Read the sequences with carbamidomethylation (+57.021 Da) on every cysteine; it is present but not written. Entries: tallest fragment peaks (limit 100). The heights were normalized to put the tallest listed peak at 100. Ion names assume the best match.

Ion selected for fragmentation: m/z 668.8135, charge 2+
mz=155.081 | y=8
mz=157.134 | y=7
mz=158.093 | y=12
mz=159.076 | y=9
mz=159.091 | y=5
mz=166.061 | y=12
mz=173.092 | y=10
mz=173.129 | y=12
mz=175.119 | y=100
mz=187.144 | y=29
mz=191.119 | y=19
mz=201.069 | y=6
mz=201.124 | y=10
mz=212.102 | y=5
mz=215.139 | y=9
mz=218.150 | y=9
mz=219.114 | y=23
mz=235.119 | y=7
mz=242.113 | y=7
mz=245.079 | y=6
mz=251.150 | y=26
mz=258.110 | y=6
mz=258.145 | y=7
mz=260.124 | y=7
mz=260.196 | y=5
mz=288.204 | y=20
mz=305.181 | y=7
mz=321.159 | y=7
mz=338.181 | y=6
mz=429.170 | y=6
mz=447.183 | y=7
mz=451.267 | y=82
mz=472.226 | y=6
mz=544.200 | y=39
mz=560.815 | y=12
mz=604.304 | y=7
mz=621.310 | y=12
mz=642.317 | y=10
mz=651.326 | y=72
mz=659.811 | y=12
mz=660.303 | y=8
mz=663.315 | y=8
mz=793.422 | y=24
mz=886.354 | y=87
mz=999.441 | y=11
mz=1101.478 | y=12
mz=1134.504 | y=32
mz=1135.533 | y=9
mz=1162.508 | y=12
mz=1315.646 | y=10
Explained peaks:
  155.081 internal-AT-H2O
  158.093 y1-NH3
  173.092 internal-AT
  175.119 y1
  191.119 a2
  219.114 b2
  242.113 internal-ATS-H2O
  260.124 internal-ATS
  321.159 y2-NH3
  338.181 y2
  451.267 y3
  544.200 b5
  659.811 p-H2O²⁺
  660.303 p-NH3²⁺
  663.315 y5-NH3
  793.422 y6
  886.354 b8
  999.441 b9
  1101.478 y9-NH3
  1134.504 a10
  1162.508 b10
Leading candidate: FATSDLNDLYR + a sodium ion in place of a proton (+21.982 Da) (site open), highly likely
Measured neutral mass: 1335.612 Da

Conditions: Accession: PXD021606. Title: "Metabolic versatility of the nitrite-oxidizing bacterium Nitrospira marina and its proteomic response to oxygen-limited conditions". Sampled organism(s): Nitrospira marina Nb-295. Recorded for this sample: strain: Nb-295; material: cells. The digesting enzyme was trypsin. Which instrument? Q Exactive.